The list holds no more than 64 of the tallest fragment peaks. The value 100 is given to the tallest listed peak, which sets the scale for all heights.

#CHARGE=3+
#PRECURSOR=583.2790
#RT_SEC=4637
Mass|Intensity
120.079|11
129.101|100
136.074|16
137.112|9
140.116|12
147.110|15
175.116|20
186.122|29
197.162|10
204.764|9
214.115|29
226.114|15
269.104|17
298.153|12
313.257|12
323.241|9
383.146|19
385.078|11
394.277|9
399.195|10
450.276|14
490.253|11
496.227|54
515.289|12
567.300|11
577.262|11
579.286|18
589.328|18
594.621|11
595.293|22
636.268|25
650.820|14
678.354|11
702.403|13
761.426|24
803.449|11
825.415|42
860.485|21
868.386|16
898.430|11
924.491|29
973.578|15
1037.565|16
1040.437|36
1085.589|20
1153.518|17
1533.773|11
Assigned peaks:
- y1 +K, 147.110
- y3 +FR, 450.276
- y6 +C[Carbamidomethyl]EE, 868.386
- y8 +GD, 1040.437
- y9 +L, 1153.518
- y9(2+), 577.262
- b2 +HM, 269.104
- b3 +N, 383.146
- b4 +L, 496.227
- b5 +V, 595.293
- b5(2+), 298.153
- y1-H2O, 129.101
- a5, 567.300
- Imm-F, 120.079
Proposed sequence: HMNLVLGDC[Carbamidomethyl]EEFRK
Conf.: almost certain, 99%
Close rivals: none found
Modifications: carbamidomethylation on C9; Calculated mass: 1746.8182 Da; Explained intensity: 40%; Cleavages seen: 8 of 13; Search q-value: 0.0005; Order not fixed by the main ion series: H1-M2, G7-D8, C9-E11, F12-R13

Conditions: Sample details: organism: Nicotiana benthamiana. Cleaved with trypsin. Acquisition details: instrument Orbitrap Exploris 480, fragmentation HCD.